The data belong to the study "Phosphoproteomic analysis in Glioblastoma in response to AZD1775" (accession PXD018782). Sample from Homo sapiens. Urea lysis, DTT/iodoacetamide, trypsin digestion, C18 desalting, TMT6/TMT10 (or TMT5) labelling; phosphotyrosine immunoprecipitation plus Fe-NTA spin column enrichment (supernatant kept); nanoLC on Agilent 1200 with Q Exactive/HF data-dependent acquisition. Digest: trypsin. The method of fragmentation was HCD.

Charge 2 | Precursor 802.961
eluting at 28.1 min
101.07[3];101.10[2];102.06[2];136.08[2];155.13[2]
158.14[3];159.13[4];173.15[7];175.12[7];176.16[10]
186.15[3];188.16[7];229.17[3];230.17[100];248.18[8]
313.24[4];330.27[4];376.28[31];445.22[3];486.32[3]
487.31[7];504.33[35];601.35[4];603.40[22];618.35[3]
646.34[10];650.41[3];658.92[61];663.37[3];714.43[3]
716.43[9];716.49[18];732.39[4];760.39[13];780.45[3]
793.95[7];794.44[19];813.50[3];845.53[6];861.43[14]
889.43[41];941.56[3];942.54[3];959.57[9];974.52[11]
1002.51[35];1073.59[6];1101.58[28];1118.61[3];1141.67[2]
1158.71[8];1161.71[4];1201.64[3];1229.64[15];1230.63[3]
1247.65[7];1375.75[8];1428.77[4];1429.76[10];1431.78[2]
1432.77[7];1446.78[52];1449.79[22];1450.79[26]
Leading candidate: (+42.01)-MDK(+229.16)NELVQK(+229.16)
Conf.: 99%
Alternative assignments: none
Mods: acetylation on the N-terminus, a TMT 6/10/11-plex tag on K3 and a TMT 6/10/11-plex tag on K9
Formula: C64[13C]8H123N15[15N]2O21S
Calculated mass: 1603.9009 Da
Cleavages seen: 8 of 8
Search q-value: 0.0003
Protein: 14-3-3 protein zeta/delta (YWHAZ, P63104)
Location: 1-9
Taxon: Homo sapiens
Measured neutral mass: 1603.907 Da
Order taken from the database: none
Fragment ions:
101.07 Q immonium
102.06 E immonium
230.17 cleaved tag
376.28 y(1)
445.22 b(5)++
486.32 y(2)-H2O
487.31 y(2)-NH3
504.33 y(2)
601.35 internal K(+229.16)NE
603.40 y(3)
618.35 a(3)
646.34 b(3)
650.41 y(7)-NH3++
658.92 y(7)++
714.43 internal K(+229.16)NEL
716.43 y(8)++
716.49 y(4)
732.39 a(4)
760.39 b(4)
793.95 p-H2O++
794.44 p-NH3++
845.53 y(5)
861.43 a(5)
889.43 b(5)
941.56 y(6)-H2O
942.54 y(6)-NH3
959.57 y(6)
974.52 a(6)
1002.51 b(6)
1073.59 a(7)
1101.58 b(7)
1201.64 a(8)
1229.64 b(8)